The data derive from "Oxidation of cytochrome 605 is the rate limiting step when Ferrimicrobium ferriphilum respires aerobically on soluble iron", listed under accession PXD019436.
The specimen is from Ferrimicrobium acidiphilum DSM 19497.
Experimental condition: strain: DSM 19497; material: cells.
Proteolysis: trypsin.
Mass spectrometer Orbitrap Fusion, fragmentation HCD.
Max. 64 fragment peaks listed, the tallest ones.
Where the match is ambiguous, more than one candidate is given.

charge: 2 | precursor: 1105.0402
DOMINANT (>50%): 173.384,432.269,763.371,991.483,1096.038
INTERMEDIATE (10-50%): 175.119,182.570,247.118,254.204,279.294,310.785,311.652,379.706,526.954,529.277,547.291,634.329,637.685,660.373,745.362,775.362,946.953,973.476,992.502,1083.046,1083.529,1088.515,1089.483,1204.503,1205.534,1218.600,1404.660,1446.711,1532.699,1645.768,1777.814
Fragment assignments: 175.119 (y1 +R); 432.269 (y3 +TR); 634.329 (y5 +SD); 763.371 (y6 +E); 991.483 (y8 +LD); 775.362 (y13^2); 547.291 (b6); 660.373 (b7 +I); 1218.600 (b12); 1446.711 (b14 +LD); 1777.814 (b17 +ESD); 745.362 (y6-H2O); 973.476 (y8-H2O); 1089.483 (y9-NH3); 1204.503 (y10-NH3); 1532.699 (y13-NH3); 529.277 (b6-H2O); 1645.768 (b16-NH3); 1096.038 (prec-H2O^2)
Candidate: GFLTGAIQSIDDLDESDTRR [high, 90%]
Theoretical neutral mass: 2208.0659 Da | Precursor error: -0.0 ppm | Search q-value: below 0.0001 | Source protein: General stress protein 69 (yhdN3, A0A0D8FR33) | Position in protein: 208-227 | Species: Ferrimicrobium acidiphilum | Neutral mass: 2208.066 Da | Stretches of unproven order: G1-A6, Q8-D12, L13-D14, S16-D17, T18-R19